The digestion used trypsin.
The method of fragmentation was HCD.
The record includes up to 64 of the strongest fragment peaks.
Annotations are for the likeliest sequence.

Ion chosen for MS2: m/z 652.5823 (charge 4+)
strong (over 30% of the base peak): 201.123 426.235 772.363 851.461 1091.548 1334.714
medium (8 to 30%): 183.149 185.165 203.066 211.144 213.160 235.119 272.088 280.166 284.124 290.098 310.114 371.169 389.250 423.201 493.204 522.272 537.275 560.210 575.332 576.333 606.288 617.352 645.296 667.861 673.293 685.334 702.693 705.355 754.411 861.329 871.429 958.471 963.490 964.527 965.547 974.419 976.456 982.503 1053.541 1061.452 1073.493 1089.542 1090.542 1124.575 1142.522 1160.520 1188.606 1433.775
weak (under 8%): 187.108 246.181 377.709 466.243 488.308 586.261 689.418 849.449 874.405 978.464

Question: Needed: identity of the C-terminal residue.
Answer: That is lysine (K).

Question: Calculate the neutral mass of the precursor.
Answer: The expression (m/z − 1.00728) × 4 evaluates to 2606.300 Da.

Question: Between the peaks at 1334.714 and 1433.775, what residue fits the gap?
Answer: Taking the difference yields 99.061, in agreement with valine (V), residue mass 99.068.

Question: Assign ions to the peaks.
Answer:
m/z 246.181: y2
m/z 488.308: y4
m/z 617.352: y5
m/z 754.411: y6
m/z 377.709: y6^2+
m/z 851.461: y7
m/z 426.235: y7^2+
m/z 1124.575: y9
m/z 1334.714: y11
m/z 667.861: y11^2+
m/z 1433.775: y12
m/z 1053.541: y18^2+
m/z 702.693: y18^3+
m/z 201.123: b2
m/z 1061.452: b10
m/z 272.088: int SDS-H2O
m/z 290.098: int SDS
m/z 310.114: int GDH
m/z 423.201: int GDHI
m/z 493.204: int PHEE
m/z 606.288: int PHEEL
m/z 705.355: int PHEELV

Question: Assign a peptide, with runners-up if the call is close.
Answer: LSDSVSYGDHIVPIC(+57.02)LPHEELVK
Conf.: confident, 99%

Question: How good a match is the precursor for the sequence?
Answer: Calc. m/z 652.5835, error -1.9 ppm.

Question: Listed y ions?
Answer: y2, y4, y5, y6, y7, y9, y11, y12 and y18.